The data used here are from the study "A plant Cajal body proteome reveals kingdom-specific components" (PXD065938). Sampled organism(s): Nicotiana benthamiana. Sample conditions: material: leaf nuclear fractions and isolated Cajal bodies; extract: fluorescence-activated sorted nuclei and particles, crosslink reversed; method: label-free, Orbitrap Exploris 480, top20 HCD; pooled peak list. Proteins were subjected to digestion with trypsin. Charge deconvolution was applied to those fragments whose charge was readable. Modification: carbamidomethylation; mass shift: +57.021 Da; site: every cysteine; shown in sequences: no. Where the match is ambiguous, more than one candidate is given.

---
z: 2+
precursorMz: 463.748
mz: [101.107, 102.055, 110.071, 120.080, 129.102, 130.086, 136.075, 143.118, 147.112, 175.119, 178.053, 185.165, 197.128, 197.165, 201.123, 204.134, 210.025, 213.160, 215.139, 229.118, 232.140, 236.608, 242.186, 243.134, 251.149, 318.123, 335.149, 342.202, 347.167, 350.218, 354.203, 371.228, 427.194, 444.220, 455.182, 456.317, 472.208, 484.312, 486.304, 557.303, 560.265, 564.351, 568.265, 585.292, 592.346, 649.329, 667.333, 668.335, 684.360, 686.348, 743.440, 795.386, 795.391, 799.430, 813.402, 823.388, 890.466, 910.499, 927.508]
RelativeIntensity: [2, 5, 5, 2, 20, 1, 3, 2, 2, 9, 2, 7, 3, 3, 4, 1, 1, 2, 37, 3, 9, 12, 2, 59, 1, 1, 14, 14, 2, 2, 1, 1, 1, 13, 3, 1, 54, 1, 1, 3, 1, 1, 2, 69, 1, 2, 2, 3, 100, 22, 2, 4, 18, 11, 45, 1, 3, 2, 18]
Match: IEVLHCR 65%; IELVHCR 10%
Two adjacent residues could be the other way round.
Labelled peaks (first sequence): {"y(5)": 684.360, "y(4)": 585.292, "b(2)": 243.134, "y(3)": 472.208, "y(6)": 813.402, "a(2)": 215.139, "y(6)-H2O": 795.391, "b(3)": 342.202, "y(2)": 335.149, "y(1)": 175.119, "int. VL-CO": 185.165, "Imm-H": 110.071, "Imm-E": 102.055, "int. EV-CO": 201.123, "y(3)-NH3": 455.182, "int. EV": 229.118, "y(5)-NH3": 667.333, "y(4)-NH3": 568.265, "int. VL": 213.160, "int. VLH": 350.218, "b(5)": 592.346, "y(2)-NH3": 318.123, "int. LH": 251.149, "a(5)": 564.351}